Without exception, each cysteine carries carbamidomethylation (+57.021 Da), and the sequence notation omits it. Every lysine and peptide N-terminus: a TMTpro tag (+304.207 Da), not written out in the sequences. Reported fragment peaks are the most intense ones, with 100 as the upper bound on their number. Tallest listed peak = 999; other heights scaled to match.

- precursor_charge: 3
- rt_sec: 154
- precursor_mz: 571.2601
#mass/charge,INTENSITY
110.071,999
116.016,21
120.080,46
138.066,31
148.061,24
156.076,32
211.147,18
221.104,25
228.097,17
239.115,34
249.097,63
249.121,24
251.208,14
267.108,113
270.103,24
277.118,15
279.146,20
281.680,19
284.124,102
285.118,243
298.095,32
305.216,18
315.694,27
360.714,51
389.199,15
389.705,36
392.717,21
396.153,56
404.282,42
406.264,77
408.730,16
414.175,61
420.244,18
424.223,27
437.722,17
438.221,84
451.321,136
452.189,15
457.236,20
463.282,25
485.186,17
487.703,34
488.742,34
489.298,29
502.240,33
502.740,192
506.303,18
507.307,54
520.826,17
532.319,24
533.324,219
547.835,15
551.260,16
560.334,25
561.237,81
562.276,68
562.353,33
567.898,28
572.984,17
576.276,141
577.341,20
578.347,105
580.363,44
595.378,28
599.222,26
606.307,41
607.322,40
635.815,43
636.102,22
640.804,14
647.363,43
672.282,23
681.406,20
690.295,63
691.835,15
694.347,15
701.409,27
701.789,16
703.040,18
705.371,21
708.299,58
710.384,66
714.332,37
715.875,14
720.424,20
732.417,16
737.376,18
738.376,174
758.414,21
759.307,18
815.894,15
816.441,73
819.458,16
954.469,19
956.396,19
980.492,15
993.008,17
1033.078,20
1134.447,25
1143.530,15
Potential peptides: {"TTACHEFFEHE": 0.99}
Molecular formula: C69[13C]7H107N17[15N]2O24S
Calculated mass: 1710.7633 Da
Precursor error: -2.8 ppm
Intensity explained: 57%
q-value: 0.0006
Species: Homo sapiens
Neutral mass: 1710.758 Da
Order taken from the database: F8-E9
Annotation:
110.07 → immonium H
120.08 → immonium F
148.06 → y1
249.12 → internal EF-CO
267.11 → y2-H2O
270.10 → internal CH-CO
277.12 → internal EF
285.12 → y2
298.10 → internal CH
305.22 → whole tag
396.15 → y3-H2O
406.26 → b1
414.18 → internal HEF
438.22 → b5²⁺
487.70 → y7²⁺
489.30 → b2-H2O
502.74 → b6²⁺
507.31 → b2
560.33 → b3-H2O
561.24 → y4
576.28 → b7²⁺
578.35 → b3
640.80 → b8-H2O²⁺
690.30 → y5-H2O
708.30 → y5
710.38 → a4
714.33 → b9²⁺
738.38 → b4
956.40 → y7-H2O

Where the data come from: Species sampled: Homo sapiens. Experimental condition: run type: fraction series; material: spinal cord tissue; extract: high-pH reversed-phase peptide fraction; fraction: 56. Enzyme: trypsin. These are HCD spectra acquired on Orbitrap Astral.